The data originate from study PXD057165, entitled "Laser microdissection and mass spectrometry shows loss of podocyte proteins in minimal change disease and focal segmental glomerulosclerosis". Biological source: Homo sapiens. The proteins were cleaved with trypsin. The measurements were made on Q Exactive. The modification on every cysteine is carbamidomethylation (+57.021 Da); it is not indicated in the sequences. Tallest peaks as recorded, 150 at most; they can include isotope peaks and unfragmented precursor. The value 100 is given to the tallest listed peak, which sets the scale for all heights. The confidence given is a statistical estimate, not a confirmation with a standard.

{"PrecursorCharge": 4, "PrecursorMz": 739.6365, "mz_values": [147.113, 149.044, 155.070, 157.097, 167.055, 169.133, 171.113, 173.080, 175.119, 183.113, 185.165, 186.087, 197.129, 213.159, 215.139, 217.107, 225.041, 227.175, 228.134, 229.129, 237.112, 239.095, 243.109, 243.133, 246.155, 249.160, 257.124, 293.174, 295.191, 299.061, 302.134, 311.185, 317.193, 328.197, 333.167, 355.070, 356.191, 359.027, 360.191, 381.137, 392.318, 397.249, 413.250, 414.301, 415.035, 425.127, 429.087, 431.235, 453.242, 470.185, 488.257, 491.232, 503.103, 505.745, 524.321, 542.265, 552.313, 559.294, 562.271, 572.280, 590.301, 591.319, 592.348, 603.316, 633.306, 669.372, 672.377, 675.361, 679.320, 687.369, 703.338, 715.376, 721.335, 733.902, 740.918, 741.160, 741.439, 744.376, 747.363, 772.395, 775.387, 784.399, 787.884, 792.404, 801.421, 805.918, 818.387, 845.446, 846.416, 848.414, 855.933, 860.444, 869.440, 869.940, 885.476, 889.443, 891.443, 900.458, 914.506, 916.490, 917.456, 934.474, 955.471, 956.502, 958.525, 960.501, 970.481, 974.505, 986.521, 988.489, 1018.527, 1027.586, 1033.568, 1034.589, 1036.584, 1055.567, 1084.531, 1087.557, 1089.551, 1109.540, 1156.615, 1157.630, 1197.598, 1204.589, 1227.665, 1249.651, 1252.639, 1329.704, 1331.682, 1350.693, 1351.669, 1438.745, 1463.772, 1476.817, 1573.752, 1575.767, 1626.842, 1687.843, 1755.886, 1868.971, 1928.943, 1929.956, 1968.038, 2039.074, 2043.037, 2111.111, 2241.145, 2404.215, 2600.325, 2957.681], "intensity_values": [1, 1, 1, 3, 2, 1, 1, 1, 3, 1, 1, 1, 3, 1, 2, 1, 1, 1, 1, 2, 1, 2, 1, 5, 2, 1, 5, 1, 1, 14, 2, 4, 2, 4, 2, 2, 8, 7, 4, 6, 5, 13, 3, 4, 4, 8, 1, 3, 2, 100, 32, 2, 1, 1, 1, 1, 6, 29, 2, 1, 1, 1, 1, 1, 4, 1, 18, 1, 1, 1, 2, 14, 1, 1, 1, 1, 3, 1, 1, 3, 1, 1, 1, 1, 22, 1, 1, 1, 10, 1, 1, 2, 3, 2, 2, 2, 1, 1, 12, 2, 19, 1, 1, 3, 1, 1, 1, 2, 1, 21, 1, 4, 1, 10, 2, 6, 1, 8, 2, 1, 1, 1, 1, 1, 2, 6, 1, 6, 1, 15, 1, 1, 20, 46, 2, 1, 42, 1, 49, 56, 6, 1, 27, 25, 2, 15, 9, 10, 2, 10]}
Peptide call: VGAGAPVYMAAVLEYLTAEILELAGNAAR + a sodium ion in place of a proton (+21.982 Da) (site open) (probable, 90%)
Labelled peaks:
157.097,b2
169.133,int. PV-CO
171.113,int. AV
175.119,y1
185.165,int. VL-CO
186.087,int. NA
197.129,int. PV
213.159,int. VL
215.139,int. LT
227.175,int. IL
228.134,b3
229.129,y2-NH3
243.109,int. AGN
243.133,int. LE
246.155,y2
257.124,int. NAA
317.193,y3
328.197,a5
356.191,b5
360.191,int. PVY
431.235,y4
453.242,b6
488.257,y5
491.232,int. PVYM
524.321,a7
542.265,y6-NH3
552.313,b7
559.294,y6
562.271,int. PVYMA
633.306,int. PVYMAA
672.377,y7
715.376,b8
784.399,y8-NH3
801.421,y8
846.416,b9
869.440,y16-H2O²⁺
869.940,y16-H2O²⁺+i
914.506,y9
917.456,b10
960.501,a11
970.481,b11-H2O
988.489,b11
1027.586,y10
1055.567,y20²⁺
1087.557,b12
1249.651,y12
1350.693,y13
1463.772,y14
1626.842,y15
1755.886,y16
1868.971,y17
1928.943,b19
1929.956,b19+i
1968.038,y18
2039.074,y19
2241.145,y21
2404.215,y22
2600.325,y24